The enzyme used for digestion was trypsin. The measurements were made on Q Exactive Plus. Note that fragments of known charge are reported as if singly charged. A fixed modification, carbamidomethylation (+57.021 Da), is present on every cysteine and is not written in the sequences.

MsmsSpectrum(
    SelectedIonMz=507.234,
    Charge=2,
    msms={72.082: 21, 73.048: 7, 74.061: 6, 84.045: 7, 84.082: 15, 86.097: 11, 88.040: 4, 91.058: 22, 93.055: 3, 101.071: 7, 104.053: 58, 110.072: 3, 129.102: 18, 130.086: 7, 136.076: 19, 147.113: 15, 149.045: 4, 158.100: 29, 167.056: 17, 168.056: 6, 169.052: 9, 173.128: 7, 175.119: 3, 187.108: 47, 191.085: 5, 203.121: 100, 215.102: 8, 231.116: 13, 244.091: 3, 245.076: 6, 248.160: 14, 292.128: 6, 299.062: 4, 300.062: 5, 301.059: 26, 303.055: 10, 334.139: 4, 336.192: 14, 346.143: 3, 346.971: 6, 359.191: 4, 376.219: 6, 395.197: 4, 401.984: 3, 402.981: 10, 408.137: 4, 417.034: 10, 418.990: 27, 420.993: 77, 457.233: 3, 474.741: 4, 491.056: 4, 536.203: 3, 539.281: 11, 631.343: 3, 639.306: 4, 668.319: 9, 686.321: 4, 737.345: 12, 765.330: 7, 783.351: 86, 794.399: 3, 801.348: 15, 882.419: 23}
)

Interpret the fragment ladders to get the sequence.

Precursor m/z = 507.234, charge = 2+, neutral mass = 1012.453 Da.

The y series is read from the C-terminus and starts from water plus a proton (19.018):
y1 147.113: +128.095 = K
y2 248.160: +101.047 = T
y3 376.219: +128.059 = Q
y4 539.281: +163.062 = Y
y5 668.319: +129.038 = E
y6 783.351: +115.032 = D
y7 882.419: +99.068 = V
From the final y ion to the whole peptide (MH+): 131.04 = M

Reading from the N-terminal end, the b series starts at a proton (1.007):
b2 231.116: +230.109 = a mass that would fit E + T, or M + V
b3 346.143: +115.027 = D

Calculated mass 1012.454 Da; matched peptide MVDEYQTK.

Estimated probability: 99%
Fragment ions: 147.11 (y1), 248.16 (y2), 376.22 (y3), 539.28 (y4), 668.32 (y5), 783.35 (y6), 882.42 (y7), 231.12 (b2), 346.14 (b3), 129.10 (y1-H2O), 130.09 (y1-NH3), 359.19 (y3-NH3), 203.12 (a2), 187.11 (int. VD-CO), 215.10 (int. VD), 245.08 (int. DE), 292.13 (int. YQ), 408.14 (int. DEY), 72.08 (imm. V), 74.06 (imm. T), 84.05 (imm. E-H2O), 84.08 (imm. K-NH3), 88.04 (imm. D), 101.07 (imm. Q), 104.05 (imm. M), 136.08 (imm. Y)